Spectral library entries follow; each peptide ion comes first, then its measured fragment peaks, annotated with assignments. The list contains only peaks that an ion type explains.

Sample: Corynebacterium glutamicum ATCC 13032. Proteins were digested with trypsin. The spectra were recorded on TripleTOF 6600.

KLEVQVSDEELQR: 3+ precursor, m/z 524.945
* pk 101.071 36 imm Q
* pk 175.120 100 y1
* pk 286.155 50 y2-NH3
* pk 416.262 66 y3
* pk 545.299 64 y4
* pk 581.332 27 b5-NH3
* pk 598.353 40 b5
* pk 656.349 33 y5-H2O
* pk 674.350 83 y5
* pk 789.370 65 y6
* pk 876.402 73 y7
Estimated confidence: near certain

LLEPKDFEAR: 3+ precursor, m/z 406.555
* pk 120.083 55 imm F
* pk 158.096 32 y1-NH3
* pk 175.122 69 y1
* pk 229.129 23 y2-NH3
* pk 246.158 77 y2
* pk 375.191 22 y3
* pk 522.266 41 y4
* pk 637.296 100 y5
* pk 765.399 73 y6
Estimated confidence: near certain